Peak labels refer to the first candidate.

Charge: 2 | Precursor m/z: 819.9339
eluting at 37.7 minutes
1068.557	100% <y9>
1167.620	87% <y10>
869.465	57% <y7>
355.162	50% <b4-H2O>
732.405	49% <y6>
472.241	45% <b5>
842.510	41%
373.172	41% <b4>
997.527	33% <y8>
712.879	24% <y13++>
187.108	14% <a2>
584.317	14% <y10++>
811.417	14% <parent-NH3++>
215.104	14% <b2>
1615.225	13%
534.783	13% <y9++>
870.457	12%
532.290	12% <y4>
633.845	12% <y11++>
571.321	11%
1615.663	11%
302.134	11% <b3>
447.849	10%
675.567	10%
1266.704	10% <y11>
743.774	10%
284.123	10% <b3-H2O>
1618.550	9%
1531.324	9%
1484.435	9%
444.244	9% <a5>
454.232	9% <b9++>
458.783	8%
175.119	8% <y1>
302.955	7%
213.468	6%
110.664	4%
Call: DVSAVVAQHSLTQQR - very strong, 99%
Bond coverage: 10 of 14; From protein: E3 ubiquitin-protein ligase RNF146 (RNF146, Q9NTX7); Position in protein: 298-312; Measured neutral mass: 1637.853 Da; Order not fixed by the main ion series: D1-V2, S10-L11, T12-Q14

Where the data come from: The sample derives from Homo sapiens. Ion dissociation was performed by HCD.